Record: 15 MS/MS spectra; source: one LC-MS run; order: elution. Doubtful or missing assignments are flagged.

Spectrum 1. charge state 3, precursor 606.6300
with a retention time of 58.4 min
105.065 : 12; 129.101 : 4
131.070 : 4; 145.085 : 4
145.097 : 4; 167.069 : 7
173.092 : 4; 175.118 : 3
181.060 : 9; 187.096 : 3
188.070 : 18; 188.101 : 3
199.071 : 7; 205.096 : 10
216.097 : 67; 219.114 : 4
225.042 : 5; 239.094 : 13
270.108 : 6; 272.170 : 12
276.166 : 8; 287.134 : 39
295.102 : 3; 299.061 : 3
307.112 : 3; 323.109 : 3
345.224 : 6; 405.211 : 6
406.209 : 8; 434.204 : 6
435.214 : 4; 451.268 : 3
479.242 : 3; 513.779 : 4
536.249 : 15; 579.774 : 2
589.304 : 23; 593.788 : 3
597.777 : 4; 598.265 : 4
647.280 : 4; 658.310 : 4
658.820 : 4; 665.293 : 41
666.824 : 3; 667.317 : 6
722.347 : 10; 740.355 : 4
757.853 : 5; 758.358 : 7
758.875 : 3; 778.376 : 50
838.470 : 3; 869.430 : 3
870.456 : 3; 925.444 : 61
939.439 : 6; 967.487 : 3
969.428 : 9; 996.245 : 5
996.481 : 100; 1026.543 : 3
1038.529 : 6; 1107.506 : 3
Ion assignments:
y1 +W	205.096
b4	451.268
b9	1026.543
b9++	513.779
b10++ +C(+57.02)	593.788
b11++ +E	658.310
b12++ +Q	722.347
b13++ +A	757.853
b13++ isotope	758.358
Top hit: LLHSPHQNVC(+57.02)EQAVW - 0.85; or something unlisted - 0.15
Protein match: Importin subunit alpha-3 (KPNA4, O00629)

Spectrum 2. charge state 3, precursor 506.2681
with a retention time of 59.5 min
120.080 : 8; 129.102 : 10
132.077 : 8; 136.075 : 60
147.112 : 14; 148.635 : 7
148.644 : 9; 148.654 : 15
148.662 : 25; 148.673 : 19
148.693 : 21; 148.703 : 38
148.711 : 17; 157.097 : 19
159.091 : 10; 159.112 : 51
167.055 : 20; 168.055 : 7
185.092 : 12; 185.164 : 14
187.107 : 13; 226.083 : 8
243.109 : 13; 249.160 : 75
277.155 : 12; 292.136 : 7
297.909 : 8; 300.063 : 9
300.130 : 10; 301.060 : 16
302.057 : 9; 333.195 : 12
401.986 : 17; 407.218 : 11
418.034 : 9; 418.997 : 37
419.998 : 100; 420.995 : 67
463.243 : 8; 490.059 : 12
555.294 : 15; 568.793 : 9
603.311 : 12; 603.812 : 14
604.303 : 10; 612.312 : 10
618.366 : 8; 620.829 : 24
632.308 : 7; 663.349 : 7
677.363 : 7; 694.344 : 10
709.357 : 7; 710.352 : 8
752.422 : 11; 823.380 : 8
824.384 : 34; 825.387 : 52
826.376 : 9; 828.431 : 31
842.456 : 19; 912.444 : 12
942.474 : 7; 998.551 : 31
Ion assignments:
y1 +K	147.112
y2 +W	333.195
y5 +ALT	618.366
y7 +SH	842.456
y9 +GV	998.551
y11++ +NQ	620.829
y12++ +I	677.363
b2 +YI	277.155
y1-H2O	129.102
y10-NH3++	555.294
y11-NH3++	612.312
a2	249.160
internal NQG	300.130
Y immonium	136.075
W immonium	159.091
Top hit: YINQGVSHALTWK - 0.99
Protein match: Importin-7 (IPO7, O95373)

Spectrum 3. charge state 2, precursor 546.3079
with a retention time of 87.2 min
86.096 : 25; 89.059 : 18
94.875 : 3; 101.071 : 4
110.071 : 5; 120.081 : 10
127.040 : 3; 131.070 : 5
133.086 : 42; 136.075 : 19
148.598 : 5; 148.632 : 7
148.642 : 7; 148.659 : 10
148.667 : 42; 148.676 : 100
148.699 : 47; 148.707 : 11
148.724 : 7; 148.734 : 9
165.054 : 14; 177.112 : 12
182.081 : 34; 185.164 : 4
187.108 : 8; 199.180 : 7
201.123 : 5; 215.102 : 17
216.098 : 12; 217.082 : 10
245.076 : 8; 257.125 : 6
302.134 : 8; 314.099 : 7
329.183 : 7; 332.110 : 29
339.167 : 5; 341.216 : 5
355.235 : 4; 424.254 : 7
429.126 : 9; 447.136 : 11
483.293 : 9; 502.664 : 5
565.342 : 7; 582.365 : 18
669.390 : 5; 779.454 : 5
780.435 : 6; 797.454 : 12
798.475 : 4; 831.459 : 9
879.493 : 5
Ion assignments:
y1 +Y	182.081
b3 +LLQ	355.235
b4 +Q	483.293
b5 +V	582.365
b6 +S	669.390
b7 +Q	797.454
a2	199.180
internal SQI	329.183
L/I immonium	86.096
Q immonium	101.071
Y immonium	136.075
Top hit: LLQQVSQIY - 0.90
Protein match: Eukaryotic translation initiation factor 3 subunit A (EIF3A, Q14152)

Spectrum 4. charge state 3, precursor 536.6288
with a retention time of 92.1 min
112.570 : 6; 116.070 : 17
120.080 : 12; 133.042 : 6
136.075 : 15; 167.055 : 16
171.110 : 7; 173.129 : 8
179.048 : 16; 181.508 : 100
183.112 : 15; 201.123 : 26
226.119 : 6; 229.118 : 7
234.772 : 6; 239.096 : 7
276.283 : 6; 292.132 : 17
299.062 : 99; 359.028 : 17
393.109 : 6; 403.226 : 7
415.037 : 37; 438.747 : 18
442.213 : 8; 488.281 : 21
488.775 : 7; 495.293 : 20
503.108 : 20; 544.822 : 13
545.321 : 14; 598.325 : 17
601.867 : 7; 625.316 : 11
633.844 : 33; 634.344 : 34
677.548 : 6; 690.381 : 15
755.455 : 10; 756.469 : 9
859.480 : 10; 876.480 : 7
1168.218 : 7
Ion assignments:
y1 +C(+57.02)	179.048
y2 +L	292.132
y5 +PHV	625.316
y10++	598.325
y11++ +A	633.844
y12++ +L	690.381
b2 +EV	229.118
a2	201.123
F immonium	120.080
C(cam) immonium	133.042
y11++ isotope	634.344
Top hit: EVLAGRPLFPHVLC(+57.02) - 0.90
Protein match: Heterogeneous nuclear ribonucleoprotein U (HNRNPU, Q00839)

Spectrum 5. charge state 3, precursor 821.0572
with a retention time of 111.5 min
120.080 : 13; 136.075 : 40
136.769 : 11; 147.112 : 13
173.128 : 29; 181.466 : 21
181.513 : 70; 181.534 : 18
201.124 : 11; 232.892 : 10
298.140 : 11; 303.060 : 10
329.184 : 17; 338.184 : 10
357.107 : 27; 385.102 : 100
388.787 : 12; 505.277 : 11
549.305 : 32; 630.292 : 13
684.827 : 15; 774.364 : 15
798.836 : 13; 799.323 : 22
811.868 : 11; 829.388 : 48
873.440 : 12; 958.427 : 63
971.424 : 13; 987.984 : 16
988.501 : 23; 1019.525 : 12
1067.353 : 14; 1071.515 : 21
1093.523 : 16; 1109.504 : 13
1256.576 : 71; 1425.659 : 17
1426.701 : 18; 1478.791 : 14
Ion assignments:
y2 +YR	338.184
y4 +YE	630.292
y6 +AQ	829.388
y7 +E	958.427
y8 +I	1071.515
y11++ +PEA	684.827
y12 +G	1425.659
b7	774.364
b8 +V	873.440
b10 +YG	1093.523
internal PEA	298.140
F immonium	120.080
Y immonium	136.075
Top hit: FVESPDVVYGPEAIEAQYEYR - 0.90
Protein match: Inositol-3-phosphate synthase 1 (ISYNA1, Q9NPH2)

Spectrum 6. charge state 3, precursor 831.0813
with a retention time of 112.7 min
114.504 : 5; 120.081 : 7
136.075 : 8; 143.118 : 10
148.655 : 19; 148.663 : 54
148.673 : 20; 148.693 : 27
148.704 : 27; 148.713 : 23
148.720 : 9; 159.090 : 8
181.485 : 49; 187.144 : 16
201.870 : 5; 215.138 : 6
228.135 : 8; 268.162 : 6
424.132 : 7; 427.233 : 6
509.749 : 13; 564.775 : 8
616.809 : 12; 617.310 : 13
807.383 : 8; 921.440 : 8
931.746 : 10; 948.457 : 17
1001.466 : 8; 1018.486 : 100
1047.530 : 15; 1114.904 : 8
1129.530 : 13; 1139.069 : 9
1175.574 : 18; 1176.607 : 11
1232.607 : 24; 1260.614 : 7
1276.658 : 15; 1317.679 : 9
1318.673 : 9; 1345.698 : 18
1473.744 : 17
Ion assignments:
y7	807.383
y8 +N	921.440
y9 +P	1018.486
y9++	509.749
y19++	1139.069
b2 +TL	215.138
b7	948.457
b8 +V	1047.530
b9 +Q	1175.574
b10 +G	1232.607
b10++	616.809
b11 +L	1345.698
b12 +Q	1473.744
y9-NH3	1001.466
y10-NH3	1129.530
y10-H2O++	564.775
a2	187.144
internal VQ	228.135
internal QGLQ	427.233
F immonium	120.081
W immonium	159.090
b10++ isotope	617.310
Top hit: TLWDRFEVQGLQPNGEEMTLK - 0.90
Protein match: Ubiquitin-like modifier-activating enzyme 1 (UBA1, P22314)

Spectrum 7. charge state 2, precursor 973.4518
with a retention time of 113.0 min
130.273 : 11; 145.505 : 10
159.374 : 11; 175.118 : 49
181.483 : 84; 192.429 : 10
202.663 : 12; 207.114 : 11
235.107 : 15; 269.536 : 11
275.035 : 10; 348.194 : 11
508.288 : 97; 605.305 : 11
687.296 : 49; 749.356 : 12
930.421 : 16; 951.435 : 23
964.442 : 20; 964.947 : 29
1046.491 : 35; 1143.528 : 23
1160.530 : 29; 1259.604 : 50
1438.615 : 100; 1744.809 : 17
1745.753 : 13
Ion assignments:
y1 +R	175.118
y4 +SFV	508.288
y8	1046.491
y10 +VN	1259.604
b2 +SF	235.107
b3 +I	348.194
b6 +TTD(+21.98)	687.296
b10	1160.530
b12 +YD	1438.615
y5-H2O	605.305
y9-NH3	1143.528
a2	207.114
precursor-H2O++	964.442
precursor-NH3++	964.947
Top hit: SFITTDVNPYYDSFVR with a sodium ion in place of a proton (+21.982 Da); the site is not settled - 0.40; or something unlisted - 0.60

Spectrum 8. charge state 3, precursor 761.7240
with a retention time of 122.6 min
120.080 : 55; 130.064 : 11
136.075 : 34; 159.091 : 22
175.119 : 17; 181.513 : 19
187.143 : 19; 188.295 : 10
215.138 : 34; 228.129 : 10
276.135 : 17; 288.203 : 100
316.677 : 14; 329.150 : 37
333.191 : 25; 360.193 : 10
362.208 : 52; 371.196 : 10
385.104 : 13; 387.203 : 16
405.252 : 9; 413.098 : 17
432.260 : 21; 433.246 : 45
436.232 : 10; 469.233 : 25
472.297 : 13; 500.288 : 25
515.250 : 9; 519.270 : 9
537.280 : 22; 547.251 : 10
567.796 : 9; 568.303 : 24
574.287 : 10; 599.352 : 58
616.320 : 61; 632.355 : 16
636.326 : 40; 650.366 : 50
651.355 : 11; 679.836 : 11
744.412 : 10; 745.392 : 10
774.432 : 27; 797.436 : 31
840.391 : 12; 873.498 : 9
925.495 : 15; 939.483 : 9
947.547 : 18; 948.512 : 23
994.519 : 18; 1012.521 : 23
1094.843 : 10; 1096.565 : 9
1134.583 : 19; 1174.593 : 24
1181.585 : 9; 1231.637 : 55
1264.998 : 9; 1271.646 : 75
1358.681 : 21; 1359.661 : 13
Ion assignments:
y2 +WK	333.191
y3 +V	432.260
y6 +WGV	774.432
y7 +V	873.498
y10 +GDE	1174.593
y11 +P	1271.646
y11++	636.326
y12 +S	1358.681
y12++	679.836
b5	436.232
b6 +T	537.280
b7 +I	650.366
b8 +F	797.436
b9 +Q	925.495
b10 +S	1012.521
b6-H2O	519.270
b7-H2O	632.355
b7-H2O++	316.677
b10-H2O	994.519
internal TIF	362.208
internal ATIF	433.246
F immonium	120.080
W immonium	159.091
Top hit: HGGIATIFQSPGDEVWGVVWK - 0.99
Protein match: Gamma-glutamylcyclotransferase (GGCT, O75223)

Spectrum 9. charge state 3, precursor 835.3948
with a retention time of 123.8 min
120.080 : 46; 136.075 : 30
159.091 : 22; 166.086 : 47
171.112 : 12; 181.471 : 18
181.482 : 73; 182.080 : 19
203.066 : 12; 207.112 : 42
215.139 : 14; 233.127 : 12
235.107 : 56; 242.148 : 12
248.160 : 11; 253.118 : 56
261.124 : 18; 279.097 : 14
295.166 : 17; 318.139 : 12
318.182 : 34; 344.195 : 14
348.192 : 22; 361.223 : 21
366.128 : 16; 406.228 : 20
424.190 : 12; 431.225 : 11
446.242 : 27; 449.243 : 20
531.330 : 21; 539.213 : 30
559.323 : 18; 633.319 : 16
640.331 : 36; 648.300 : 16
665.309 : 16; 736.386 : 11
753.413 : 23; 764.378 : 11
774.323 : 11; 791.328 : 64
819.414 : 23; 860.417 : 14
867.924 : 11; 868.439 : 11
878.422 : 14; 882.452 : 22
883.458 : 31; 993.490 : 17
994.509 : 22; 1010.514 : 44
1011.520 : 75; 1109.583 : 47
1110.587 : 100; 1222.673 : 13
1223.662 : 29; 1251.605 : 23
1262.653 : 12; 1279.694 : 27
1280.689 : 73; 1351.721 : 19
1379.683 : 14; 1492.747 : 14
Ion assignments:
y1 +Y	182.080
y2 +L	295.166
b12	1251.605
b13 +Q	1379.683
b14 +I	1492.747
b17++ +GNA	867.924
b8-H2O	878.422
Y immonium	136.075
W immonium	159.091
Top hit: EC(+57.02)ISIHVGQAGVQIGNAC(+57.02)WELY - 0.65; or something unlisted - 0.35

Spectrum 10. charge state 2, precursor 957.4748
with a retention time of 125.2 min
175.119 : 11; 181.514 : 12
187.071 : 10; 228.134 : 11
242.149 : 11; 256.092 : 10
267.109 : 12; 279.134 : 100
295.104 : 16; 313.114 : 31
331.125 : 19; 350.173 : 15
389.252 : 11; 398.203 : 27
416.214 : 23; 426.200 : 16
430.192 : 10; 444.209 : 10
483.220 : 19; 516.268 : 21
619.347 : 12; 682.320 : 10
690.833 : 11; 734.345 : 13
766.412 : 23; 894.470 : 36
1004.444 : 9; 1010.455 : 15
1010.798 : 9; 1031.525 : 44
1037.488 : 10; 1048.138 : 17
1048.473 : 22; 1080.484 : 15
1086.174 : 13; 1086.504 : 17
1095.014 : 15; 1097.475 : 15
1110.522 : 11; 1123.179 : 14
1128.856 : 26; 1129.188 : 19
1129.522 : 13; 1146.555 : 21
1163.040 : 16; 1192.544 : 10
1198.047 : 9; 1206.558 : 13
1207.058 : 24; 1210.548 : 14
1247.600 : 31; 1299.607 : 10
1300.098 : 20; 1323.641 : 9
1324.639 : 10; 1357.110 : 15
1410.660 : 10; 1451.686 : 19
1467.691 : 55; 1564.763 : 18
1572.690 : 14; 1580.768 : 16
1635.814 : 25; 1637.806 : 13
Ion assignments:
y2 +PY	279.134
y3 +A	350.173
b2 +NL	228.134
b9	1010.455
b10 +S	1097.475
b11 +I	1210.548
b12 +L	1323.641
b13++ +G	690.833
b14 +A	1451.686
b15 +L	1564.763
b16 +A	1635.814
b11-H2O	1192.544
b13-NH3++	682.320
internal LGA	242.149
b12 isotope	1324.639
Top hit: NLNPHSTMDSILGALAPY - 0.99
Protein match: RNA-binding protein 10 (RBM10, P98175)

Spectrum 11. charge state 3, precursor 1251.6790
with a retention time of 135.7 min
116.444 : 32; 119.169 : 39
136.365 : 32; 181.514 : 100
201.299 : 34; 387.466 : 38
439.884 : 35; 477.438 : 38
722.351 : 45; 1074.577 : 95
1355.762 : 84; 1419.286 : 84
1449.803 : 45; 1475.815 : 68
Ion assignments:
y9	1074.577
y12 +YVL	1449.803
y26++	1419.286
y27++ +L	1475.815
Top hit: ELMGEEILGASLSAPLTSYKVIYVLPMLTIKEDK selected as M+1 - 0.60; or something unlisted - 0.40

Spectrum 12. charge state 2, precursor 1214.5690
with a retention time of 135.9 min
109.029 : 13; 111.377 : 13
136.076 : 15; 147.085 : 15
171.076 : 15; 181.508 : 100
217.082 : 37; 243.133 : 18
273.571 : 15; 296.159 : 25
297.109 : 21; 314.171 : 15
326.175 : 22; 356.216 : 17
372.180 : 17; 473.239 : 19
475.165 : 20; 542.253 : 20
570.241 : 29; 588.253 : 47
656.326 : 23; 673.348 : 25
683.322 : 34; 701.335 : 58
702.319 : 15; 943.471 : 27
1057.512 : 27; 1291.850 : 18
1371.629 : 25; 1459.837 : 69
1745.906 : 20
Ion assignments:
y2 +DY	297.109
y12	1371.629
b5	588.253
b6 +I	701.335
b8 +LE	943.471
b9 +N	1057.512
b5-H2O	570.241
b6-H2O	683.322
a6	673.348
internal PDL	326.175
internal EIL	356.216
internal EEI	372.180
internal PDLF	473.239
internal SEEE	475.165
Y immonium	136.076
Top hit: LSEEEILENPDLFLTSEATDY - 0.90
Protein match: Reticulocalbin-2 (RCN2, Q14257)

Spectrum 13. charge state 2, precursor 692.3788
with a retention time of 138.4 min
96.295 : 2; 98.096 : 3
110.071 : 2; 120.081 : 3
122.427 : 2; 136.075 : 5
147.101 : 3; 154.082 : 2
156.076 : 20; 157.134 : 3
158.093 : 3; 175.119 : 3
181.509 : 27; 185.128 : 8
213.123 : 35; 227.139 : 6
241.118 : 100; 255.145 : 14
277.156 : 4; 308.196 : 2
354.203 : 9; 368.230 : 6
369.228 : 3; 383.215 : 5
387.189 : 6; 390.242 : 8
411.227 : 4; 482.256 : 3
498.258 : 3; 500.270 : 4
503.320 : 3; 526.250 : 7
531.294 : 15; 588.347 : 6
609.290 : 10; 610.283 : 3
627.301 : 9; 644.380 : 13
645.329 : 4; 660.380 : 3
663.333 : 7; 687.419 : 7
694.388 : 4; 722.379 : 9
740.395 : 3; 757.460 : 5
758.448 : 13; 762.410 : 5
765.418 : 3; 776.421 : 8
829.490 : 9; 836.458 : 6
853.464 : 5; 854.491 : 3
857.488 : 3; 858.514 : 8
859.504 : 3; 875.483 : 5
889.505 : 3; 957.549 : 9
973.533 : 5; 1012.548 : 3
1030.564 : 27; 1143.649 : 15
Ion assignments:
y1 +H	156.076
y2 +V	255.145
y3 +L	368.230
y4 +Y	531.294
y5 +I	644.380
y6 +I	757.460
y7 +T	858.514
y8 +D	973.533
y9 +G	1030.564
y10 +I	1143.649
b2 +(+26.02)-VD	241.118
b3 +I	354.203
b4 +G	411.227
b5 +D	526.250
b6 +T	627.301
b7 +I	740.395
b8 +I	853.464
y9-H2O	1012.548
b6-H2O	609.290
b7-H2O	722.379
a1	98.096
a2	213.123
a5	498.258
internal IY	277.156
internal IGDT	387.189
internal IIY	390.242
H immonium	110.071
Y immonium	136.075
Top hit: (+26.02)-VDIGDTIIYLVH - 0.85; or something unlisted - 0.15
Protein match: Leucine--tRNA ligase, cytoplasmic (LARS1, Q9P2J5)

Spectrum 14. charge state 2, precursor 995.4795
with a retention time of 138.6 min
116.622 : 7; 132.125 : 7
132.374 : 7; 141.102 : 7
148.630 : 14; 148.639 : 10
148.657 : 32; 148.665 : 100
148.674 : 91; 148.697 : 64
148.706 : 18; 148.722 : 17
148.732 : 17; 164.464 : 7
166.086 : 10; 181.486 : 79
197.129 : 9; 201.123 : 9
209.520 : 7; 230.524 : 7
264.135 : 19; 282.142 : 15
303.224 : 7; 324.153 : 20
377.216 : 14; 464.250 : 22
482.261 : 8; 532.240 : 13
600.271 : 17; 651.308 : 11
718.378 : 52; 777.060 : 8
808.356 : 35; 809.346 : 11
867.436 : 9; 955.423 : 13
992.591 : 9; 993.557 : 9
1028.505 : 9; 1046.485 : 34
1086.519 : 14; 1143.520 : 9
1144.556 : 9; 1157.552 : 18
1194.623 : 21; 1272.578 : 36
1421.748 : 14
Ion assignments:
y1 +F	166.086
y7	718.378
b3 +EPP	324.153
b9	1086.519
b10 +A	1157.552
b11 +D	1272.578
b5-H2O	532.240
b7-H2O	808.356
b8-H2O	955.423
internal PPS-H2O	264.135
internal PPS	282.142
internal PPSIS	482.261
Top hit: EPPPEFEFIADPPSISAF - 0.90
Protein match: Splicing factor 3A subunit 1 (SF3A1, Q15459)

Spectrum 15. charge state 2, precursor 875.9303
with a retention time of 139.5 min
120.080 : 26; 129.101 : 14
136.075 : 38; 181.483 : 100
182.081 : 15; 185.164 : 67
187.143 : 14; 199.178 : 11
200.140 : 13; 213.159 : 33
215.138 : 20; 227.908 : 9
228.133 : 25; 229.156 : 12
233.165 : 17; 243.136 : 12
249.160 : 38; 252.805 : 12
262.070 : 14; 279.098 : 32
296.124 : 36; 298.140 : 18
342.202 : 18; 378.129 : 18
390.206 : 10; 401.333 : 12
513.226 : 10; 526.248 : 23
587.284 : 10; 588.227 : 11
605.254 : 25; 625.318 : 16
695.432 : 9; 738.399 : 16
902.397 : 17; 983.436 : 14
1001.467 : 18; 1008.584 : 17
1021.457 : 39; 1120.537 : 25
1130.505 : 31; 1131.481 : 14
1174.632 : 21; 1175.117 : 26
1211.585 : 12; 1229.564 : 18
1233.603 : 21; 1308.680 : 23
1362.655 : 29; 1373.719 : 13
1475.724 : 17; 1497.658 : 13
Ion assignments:
y1 +Y	182.081
y2 +N	296.124
y12	1373.719
b3 +FDD	378.129
b5 +LN	605.254
b8 +PEA	902.397
b9 +V	1001.467
b10 +E	1130.505
b11 +V	1229.564
y2-NH3	279.098
b5-NH3	588.227
b9-H2O	983.436
internal PEA	298.140
internal EVL	342.202
internal PEAVE	526.248
internal PEAVEV	625.318
F immonium	120.080
Y immonium	136.075
Top hit: FDDLNPEAVEVLLNY - 0.99
Protein match: Influenza virus NS1A-binding protein (IVNS1ABP, Q9Y6Y0)

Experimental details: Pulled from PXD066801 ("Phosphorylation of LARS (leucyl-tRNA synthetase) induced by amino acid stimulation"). Source organism: Homo sapiens. Conditions of this sample: strain: HEK293T; material: cells; genotype: overexpression of FLAG-tagged LARS; extract: anti-FLAG affinity purification, in-gel digest of LARS band. Protein cleavage by trypsin. Instrument | Orbitrap Eclipse.